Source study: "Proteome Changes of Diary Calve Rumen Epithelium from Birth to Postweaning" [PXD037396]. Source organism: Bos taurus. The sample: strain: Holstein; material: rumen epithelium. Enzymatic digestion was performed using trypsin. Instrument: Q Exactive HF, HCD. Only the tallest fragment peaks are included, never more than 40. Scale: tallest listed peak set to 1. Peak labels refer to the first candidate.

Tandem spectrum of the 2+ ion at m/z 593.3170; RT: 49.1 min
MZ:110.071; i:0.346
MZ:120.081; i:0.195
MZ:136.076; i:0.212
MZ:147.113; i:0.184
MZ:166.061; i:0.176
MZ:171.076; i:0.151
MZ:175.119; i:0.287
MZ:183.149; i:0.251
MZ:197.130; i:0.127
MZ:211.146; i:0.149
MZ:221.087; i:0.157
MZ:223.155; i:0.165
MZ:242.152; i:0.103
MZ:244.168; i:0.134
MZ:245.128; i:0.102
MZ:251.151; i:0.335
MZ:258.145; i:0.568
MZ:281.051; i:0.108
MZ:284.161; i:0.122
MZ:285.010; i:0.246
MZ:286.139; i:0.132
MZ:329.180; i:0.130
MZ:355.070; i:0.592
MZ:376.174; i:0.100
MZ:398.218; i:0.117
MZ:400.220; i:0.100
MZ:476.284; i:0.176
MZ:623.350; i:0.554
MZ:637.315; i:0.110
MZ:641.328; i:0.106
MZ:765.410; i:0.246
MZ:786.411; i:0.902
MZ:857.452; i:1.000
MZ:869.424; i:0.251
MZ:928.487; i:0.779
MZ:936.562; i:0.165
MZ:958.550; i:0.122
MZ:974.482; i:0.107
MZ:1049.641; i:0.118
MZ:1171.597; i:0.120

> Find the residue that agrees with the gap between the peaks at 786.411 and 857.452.
A residue mass of 71.037, that of alanine (A), matches the observed gap of 71.041.

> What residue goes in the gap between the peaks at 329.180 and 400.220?
The spacing comes out at 71.040. That corresponds to alanine (A), residue mass 71.037.

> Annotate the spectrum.
120.081 F immonium
136.076 Y immonium
175.119 y1
242.152 GLA internal
258.145 b3
329.180 b4
400.220 b5
476.284 y4
623.350 y5
786.411 y6
857.452 y7
928.487 y8

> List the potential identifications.
SGLAAYFTLSR (99%)

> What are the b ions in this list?
b3, b4 and b5.

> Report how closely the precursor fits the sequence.
The computed m/z is 593.3168; the error is therefore +0.4 ppm.